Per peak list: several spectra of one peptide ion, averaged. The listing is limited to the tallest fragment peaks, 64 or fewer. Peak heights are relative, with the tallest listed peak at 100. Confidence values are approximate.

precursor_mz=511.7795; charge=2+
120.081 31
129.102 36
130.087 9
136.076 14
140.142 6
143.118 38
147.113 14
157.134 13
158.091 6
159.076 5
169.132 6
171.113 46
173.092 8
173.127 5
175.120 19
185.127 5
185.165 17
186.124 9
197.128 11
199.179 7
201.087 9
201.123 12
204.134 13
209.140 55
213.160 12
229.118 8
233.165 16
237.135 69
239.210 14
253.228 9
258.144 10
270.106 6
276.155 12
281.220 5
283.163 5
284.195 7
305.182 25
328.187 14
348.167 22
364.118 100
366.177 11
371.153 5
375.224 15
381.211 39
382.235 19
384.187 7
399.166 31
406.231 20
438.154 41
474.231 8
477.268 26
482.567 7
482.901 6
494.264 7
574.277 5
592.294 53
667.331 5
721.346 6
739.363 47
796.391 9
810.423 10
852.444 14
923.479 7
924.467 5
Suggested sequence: VAIFN[+0.9840]ATTGK (0.99)
Monoisotopic mass: 1021.5444 Da
Explained intensity: 36%
Backbone bonds with an ion: 9 of 9
Ion assignments: 147.11 (y1) | 204.13 (y2) | 305.18 (y3) | 406.23 (y4) | 477.27 (y5) | 592.29 (y6) | 739.36 (y7) | 852.44 (y8) | 923.48 (y9) | 171.11 (b2) | 284.20 (b3) | 129.10 (y1-H2O) | 130.09 (y1-NH3) | 186.12 (y2-H2O) | 574.28 (y6-H2O) | 721.35 (y7-H2O) | 143.12 (a2) | 120.08 (imm(F)) | 924.47 (y9 iso1)

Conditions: Sample origin: Escherichia coli. Fragmentation used: HCD.